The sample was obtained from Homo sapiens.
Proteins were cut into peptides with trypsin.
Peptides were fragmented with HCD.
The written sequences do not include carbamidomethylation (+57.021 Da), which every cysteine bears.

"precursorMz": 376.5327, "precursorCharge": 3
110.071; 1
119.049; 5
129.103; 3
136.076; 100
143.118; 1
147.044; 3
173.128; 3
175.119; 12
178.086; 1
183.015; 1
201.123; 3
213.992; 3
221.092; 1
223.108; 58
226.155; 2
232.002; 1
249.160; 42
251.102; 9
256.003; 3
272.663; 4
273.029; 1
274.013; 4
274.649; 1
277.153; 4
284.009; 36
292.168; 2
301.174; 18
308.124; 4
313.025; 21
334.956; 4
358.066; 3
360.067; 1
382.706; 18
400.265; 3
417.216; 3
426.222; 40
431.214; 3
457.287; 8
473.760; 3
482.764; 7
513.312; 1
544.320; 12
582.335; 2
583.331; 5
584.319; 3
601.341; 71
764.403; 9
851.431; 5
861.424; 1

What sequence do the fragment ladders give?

Precursor neutral mass is 1126.576 Da (m/z 376.5327, charge state 3+).

y series, C-terminal residue first, counted from water plus a proton (19.018):
y1 175.119: +156.101 = R
y3 400.265: +225.146 = perhaps K + P (order unknown)
y4 457.287: +57.022 = G
y5 544.320: +87.033 = S
y6 601.341: +57.021 = G
y7 764.403: +163.062 = Y
y8 851.431: +87.028 = S
Last y ion to MH+: 276.15 = perhaps L/I + Y (order unknown)

That gives (276.15 Da)SYGSG(225.146 Da)R; these steps do not settle the rest.

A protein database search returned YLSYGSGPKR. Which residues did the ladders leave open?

276.15: YL, 276.147 by calculation
225.146: PK, 225.148 by calculation
The whole peptide comes to 1126.577 Da, against 1126.576 measured.

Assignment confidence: almost certain, 99%
Peak identities:
m/z 136.08: imm Y
m/z 601.34: y6
m/z 223.11: internal-SY-28
m/z 249.16: a2
m/z 426.22: y8^2+
m/z 382.71: y7^2+
m/z 301.17: y6^2+
m/z 544.32: y5
m/z 175.12: y1
m/z 251.10: internal-SY
m/z 764.40: y7
m/z 457.29: y4
m/z 482.76: y9^2+
m/z 851.43: y8
m/z 583.33: y6-18
m/z 272.66: y5^2+
m/z 308.12: internal-SYG
m/z 277.15: b2
m/z 584.32: y6-17
m/z 417.22: y8-18^2+
m/z 173.13: internal-LS-28
m/z 201.12: internal-LS
m/z 400.27: y3
m/z 473.76: y9-18^2+
m/z 292.17: y6-18^2+
m/z 226.16: internal-PK
m/z 221.09: internal-YG